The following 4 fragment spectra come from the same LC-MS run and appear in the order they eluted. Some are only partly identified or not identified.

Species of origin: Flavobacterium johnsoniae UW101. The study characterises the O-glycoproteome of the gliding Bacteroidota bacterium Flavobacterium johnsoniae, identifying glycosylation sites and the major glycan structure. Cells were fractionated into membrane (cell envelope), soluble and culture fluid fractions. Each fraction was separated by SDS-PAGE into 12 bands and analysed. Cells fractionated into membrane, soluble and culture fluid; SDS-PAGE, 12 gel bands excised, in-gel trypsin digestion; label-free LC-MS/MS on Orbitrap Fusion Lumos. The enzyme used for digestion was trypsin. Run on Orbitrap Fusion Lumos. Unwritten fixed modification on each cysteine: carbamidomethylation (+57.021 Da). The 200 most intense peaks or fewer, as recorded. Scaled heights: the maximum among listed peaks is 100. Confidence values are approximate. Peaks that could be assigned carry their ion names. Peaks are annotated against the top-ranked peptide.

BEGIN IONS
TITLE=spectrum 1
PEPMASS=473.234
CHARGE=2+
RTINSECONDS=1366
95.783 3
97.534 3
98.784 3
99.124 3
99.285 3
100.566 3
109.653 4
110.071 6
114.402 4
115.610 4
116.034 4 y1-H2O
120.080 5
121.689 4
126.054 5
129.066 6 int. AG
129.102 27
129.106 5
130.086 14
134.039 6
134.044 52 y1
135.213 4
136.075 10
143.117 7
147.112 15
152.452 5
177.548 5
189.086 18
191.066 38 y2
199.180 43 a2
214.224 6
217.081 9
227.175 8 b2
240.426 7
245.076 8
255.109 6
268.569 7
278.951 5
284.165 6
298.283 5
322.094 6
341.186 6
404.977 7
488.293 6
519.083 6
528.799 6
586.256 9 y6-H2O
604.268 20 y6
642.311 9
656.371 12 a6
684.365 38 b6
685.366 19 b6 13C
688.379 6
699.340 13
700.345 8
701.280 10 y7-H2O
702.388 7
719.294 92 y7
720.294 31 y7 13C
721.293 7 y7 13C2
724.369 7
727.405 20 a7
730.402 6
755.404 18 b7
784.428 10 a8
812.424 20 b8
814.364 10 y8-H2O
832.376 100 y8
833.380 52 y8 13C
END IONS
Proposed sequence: ILDRGEAGD [0.99]
Modifications: none
Chemical formula: C38H64N12O16
Bond coverage: 6 of 8
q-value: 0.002
Residues whose order the peaks leave open: R4-E6

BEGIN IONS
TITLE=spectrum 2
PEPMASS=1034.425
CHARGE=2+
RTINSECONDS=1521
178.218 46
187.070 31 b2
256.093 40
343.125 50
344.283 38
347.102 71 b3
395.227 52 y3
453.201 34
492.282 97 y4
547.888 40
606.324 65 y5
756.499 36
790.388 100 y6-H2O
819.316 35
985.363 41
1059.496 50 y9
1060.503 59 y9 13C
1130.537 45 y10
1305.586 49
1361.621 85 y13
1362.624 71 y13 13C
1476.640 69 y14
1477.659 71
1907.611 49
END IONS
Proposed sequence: ADCSSADGSSAGGHW[Oxidation]NPTFK [0.35] / anything else [0.65]

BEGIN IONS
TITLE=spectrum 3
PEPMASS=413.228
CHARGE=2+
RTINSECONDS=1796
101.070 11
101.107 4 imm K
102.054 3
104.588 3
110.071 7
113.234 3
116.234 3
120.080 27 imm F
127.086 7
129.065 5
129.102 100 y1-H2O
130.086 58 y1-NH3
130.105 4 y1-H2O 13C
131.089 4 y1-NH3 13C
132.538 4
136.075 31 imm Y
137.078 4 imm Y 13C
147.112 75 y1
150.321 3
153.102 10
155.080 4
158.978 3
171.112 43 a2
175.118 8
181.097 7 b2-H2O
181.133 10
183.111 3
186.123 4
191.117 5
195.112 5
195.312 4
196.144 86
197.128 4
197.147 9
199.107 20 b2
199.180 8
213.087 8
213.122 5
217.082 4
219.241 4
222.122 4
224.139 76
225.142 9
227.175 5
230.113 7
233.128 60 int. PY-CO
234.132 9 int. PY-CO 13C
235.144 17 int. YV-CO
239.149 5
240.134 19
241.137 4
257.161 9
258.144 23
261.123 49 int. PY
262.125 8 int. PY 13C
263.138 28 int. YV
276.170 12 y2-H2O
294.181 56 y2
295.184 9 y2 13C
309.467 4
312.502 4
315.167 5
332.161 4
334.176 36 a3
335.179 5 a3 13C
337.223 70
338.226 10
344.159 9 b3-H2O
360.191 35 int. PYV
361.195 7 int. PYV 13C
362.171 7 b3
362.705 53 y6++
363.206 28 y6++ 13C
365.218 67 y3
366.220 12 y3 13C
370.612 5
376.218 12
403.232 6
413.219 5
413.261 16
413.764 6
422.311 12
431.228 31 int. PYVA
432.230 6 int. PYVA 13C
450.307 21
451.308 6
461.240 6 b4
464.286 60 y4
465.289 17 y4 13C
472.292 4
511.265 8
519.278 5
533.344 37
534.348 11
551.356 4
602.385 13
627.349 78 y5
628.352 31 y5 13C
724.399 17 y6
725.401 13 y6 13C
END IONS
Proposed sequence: TPYVAFK [0.99]
Modifications: none
Chemical formula: C41H60N8O10
Bond coverage: 6 of 6
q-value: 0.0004
Residues whose order the peaks leave open: none

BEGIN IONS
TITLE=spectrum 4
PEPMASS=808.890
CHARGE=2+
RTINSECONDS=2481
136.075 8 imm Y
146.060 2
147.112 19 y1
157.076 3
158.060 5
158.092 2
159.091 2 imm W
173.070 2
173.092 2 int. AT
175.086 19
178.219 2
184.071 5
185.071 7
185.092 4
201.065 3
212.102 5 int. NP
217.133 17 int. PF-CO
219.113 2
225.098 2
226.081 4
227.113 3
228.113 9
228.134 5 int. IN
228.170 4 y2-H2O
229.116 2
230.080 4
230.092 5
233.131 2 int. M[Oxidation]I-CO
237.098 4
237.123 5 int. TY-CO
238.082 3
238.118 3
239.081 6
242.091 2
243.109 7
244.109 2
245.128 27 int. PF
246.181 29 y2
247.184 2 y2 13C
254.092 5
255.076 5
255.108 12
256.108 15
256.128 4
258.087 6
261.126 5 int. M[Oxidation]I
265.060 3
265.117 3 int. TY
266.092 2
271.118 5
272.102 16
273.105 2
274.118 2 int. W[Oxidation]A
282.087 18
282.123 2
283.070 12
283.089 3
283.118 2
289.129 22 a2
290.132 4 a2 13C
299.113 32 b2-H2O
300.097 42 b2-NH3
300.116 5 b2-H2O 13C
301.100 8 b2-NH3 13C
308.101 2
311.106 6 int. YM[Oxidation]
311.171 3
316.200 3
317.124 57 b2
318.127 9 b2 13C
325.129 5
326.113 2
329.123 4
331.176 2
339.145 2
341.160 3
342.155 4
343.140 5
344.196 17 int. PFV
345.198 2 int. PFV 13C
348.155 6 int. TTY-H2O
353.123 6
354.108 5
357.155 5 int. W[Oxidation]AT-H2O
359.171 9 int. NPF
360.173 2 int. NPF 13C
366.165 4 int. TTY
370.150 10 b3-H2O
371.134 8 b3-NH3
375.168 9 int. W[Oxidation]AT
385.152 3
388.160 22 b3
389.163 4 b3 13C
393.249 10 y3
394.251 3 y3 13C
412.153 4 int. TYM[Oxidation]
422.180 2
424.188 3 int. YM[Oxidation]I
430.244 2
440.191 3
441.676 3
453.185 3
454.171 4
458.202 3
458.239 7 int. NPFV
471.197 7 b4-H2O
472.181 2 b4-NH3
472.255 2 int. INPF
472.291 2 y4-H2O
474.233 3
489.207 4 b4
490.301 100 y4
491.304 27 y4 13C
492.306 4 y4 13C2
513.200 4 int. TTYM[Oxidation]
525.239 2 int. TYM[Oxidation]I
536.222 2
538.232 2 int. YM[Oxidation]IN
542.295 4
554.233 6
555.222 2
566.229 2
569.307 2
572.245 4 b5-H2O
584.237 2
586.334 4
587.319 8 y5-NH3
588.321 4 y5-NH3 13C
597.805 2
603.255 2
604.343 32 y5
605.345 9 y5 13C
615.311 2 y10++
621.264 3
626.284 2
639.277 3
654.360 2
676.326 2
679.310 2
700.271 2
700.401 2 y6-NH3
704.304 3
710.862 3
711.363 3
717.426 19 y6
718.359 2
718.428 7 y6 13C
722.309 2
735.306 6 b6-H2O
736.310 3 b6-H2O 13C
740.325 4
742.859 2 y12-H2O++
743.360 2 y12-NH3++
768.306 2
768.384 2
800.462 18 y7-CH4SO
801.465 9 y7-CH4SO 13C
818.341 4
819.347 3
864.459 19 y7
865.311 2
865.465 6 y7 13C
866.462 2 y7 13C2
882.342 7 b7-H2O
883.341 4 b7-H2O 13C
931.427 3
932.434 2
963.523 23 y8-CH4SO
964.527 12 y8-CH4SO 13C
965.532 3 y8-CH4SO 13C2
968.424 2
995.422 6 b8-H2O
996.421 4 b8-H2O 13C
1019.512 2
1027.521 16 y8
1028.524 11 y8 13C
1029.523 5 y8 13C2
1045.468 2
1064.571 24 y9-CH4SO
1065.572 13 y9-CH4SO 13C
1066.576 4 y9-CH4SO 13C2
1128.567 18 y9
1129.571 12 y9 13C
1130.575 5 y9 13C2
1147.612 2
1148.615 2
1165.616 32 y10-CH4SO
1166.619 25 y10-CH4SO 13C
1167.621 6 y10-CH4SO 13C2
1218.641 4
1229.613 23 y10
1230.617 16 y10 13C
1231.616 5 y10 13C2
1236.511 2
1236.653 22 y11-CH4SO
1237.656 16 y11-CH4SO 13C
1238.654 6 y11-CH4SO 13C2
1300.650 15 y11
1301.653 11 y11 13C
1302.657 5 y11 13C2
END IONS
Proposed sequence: NW[Oxidation]ATTYM[Oxidation]INPFVK [0.75] / anything else [0.25]